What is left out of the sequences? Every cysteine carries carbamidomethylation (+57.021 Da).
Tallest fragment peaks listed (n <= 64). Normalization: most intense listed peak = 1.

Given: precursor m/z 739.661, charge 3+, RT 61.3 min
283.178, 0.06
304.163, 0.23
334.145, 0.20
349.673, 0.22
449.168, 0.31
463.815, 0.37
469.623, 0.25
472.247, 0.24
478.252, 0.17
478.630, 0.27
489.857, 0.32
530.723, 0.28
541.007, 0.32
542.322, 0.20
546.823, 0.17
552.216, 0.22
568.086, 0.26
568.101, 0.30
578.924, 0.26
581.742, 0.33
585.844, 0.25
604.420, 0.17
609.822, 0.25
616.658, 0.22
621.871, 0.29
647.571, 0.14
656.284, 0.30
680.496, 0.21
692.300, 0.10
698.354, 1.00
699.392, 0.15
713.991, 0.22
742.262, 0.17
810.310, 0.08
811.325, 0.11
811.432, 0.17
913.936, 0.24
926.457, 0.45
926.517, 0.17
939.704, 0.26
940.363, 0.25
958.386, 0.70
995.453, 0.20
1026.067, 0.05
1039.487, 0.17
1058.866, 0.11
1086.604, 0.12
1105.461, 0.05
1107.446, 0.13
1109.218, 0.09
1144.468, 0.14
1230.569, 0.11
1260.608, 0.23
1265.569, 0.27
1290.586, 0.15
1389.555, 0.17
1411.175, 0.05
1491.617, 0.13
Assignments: {"y2": 304.163, "y4": 472.247, "y6": 698.354, "y6^2": 349.673, "y7": 811.432, "y8": 926.457, "b8": 958.386, "b9": 1105.461, "b10^2": 581.742, "b7-H2O": 811.325, "b8-H2O": 940.363, "b10-H2O": 1144.468, "internal FGED": 449.168}
Sequence: KDDGSYYEFGEDIPEAPER
Reliability: 90%
Lower-ranked matches: nothing close
Formula: C97H137N23O37
Calculated monoisotopic mass: 2215.9546 Da
Intensity explained: 32%
Backbone bonds with an ion: 8 of 18
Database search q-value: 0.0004
Protein: Asparagine--tRNA ligase, cytoplasmic (nars1, A0A8C9YDY7)
Position in protein: 453-471
Observed mass: 2215.961 Da
Order taken from the database: K1-E8, P14-E15, A16-P17, E18-R19

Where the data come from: The study characterises the proteome of rainbow trout coelomic fluid and looks for proteins that explain why salmonid eggs stay viable after ovulation. Coelomic fluid from three salmonid species was compared with ovarian fluid from non-salmonid fishes. Rainbow trout coelomic fluid was also fractionated by gel filtration and anion exchange, and the fractions that preserved egg viability were analysed. Enzyme: trypsin. Recorded on timsTOF Pro.